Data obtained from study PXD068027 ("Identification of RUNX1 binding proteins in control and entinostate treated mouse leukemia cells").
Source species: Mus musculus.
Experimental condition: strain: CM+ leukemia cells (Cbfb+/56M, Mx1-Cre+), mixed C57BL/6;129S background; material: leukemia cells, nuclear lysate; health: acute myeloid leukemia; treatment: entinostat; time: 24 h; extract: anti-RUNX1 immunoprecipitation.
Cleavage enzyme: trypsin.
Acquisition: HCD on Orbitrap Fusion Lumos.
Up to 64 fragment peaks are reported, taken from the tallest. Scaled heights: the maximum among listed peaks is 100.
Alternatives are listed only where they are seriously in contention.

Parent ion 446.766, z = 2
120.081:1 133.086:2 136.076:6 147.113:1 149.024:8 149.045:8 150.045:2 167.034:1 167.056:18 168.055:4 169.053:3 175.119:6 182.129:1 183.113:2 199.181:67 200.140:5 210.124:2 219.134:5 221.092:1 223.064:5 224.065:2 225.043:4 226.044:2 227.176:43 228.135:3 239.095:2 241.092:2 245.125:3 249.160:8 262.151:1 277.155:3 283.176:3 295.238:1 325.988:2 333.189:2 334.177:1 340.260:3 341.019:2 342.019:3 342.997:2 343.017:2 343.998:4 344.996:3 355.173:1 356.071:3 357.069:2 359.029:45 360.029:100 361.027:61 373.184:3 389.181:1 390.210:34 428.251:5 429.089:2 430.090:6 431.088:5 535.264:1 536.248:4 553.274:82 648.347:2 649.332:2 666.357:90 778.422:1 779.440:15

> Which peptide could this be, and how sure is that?
LLLYSQR
Probability correct: 90%

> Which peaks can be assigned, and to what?
136.076: immonium Y; 175.119: y(1); 199.181: a(2); 227.176: b(2); 249.160: int LY-CO; 277.155: int LY; 340.260: b(3); 373.184: y(3)-NH3; 390.210: y(3); 535.264: y(4)-H2O; 536.248: y(4)-NH3; 553.274: y(4); 648.347: y(5)-H2O; 649.332: y(5)-NH3; 666.357: y(5); 779.440: y(6)

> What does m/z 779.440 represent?
You are looking at y(6) at m/z 779.440, which corresponds to the last 6 residues (LLYSQR), charge 1+.